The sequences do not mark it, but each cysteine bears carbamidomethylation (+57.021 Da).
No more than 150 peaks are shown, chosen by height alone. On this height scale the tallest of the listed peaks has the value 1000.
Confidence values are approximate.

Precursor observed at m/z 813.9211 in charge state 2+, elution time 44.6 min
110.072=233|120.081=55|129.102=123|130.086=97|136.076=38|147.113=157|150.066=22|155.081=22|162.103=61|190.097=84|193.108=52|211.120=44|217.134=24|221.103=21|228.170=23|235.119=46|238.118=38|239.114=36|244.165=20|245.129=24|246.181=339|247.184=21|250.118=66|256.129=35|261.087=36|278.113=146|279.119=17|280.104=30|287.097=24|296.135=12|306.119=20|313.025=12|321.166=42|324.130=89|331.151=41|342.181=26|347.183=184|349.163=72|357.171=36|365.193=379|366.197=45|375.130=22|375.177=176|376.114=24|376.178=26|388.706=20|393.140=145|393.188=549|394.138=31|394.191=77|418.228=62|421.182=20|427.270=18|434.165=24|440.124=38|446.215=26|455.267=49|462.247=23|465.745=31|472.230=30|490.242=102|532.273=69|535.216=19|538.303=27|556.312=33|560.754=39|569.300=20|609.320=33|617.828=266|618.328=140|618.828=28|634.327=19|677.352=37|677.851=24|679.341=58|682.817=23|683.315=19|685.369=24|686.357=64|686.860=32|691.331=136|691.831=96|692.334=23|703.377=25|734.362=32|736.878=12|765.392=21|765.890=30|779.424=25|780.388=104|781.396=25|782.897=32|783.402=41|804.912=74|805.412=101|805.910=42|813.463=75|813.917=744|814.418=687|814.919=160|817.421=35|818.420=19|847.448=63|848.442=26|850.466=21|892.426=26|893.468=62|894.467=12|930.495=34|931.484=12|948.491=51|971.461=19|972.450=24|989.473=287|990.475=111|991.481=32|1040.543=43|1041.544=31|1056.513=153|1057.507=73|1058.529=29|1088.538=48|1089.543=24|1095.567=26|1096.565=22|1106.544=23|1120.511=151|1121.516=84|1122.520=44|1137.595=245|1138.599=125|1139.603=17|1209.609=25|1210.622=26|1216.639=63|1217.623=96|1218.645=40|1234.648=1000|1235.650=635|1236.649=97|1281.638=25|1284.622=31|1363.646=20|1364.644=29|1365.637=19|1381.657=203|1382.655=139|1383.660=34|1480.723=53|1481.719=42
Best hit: PGTHPPFLTFNGDVK - firm, 99%
Modified residues: none; Chemical formula: C76H111N19O21; Error: +4.6 ppm; Explained intensity: 75%; Bonds covered: 13 of 14; Species: Homo sapiens; Order taken from the database: G12-D13
Fragment annotation: 110.072 (imm H), 120.081 (imm F), 129.102 (y1-H2O), 130.086 (y1-NH3), 147.113 (y1), 155.081 (b2), 211.120 (internal TH-CO), 217.134 (internal PF-CO), 221.103 (internal TH-H2O), 228.170 (y2-H2O), 235.119 (internal HP), 238.118 (b3-H2O), 239.114 (internal TH), 245.129 (internal PF), 246.181 (y2), 247.184 (y2 13C), 256.129 (b3), 287.097 (internal NGD), 296.135 (internal GTH), 342.181 (internal PPF), 365.193 (a4), 366.197 (a4 13C), 375.177 (b4-H2O), 376.178 (b4-H2O 13C), 393.188 (b4), 394.191 (b4 13C), 418.228 (y4), 434.165 (internal FNGD), 455.267 (internal PPFL), 462.247 (a5), 465.745 (b9-H2O++), 472.230 (b5-H2O), 490.242 (b5), 532.273 (y5), 556.312 (internal PPFLT), 569.300 (y10++), 609.320 (y11-NH3++), 617.828 (y11++), 618.328 (y11++ 13C), 618.828 (y11++ 13C2), 677.352 (y12-H2O++), 677.851 (y12-H2O++ 13C), 679.341 (y6), 682.817 (b13-NH3++), 683.315 (b13-NH3++ 13C), 686.357 (y12++), 686.860 (y12++ 13C), 691.331 (b13++), 691.831 (b13++ 13C), 692.334 (b13++ 13C2), 734.362 (b7), 736.878 (y13++), 765.392 (y14++), 765.890 (y14++ 13C), 780.388 (y7), 781.396 (y7 13C), 804.912 (parent-H2O++), 805.412 (parent-NH3++), 805.910 (parent-NH3++ 13C), 813.917 (parent++), 814.418 (parent++ 13C), 814.919 (parent++ 13C2), 847.448 (b8), 893.468 (y8), 894.467 (y8 13C), 948.491 (b9), 1040.543 (y9), 1041.544 (y9 13C), 1095.567 (b10), 1096.565 (b10 13C), 1137.595 (y10), 1138.599 (y10 13C), 1139.603 (y10 13C2), 1209.609 (b11), 1210.622 (b11 13C), 1216.639 (y11-H2O), 1217.623 (y11-NH3), 1234.648 (y11), 1235.650 (y11 13C), 1236.649 (y11 13C2), 1363.646 (b13-H2O), 1364.644 (b13-H2O 13C), 1365.637 (b13-H2O 13C2), 1381.657 (b13), 1382.655 (b13 13C), 1383.660 (b13 13C2), 1480.723 (b14), 1481.719 (b14 13C)

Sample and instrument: In terms of species, the sample is from Homo sapiens. Fragmentation was carried out by HCD.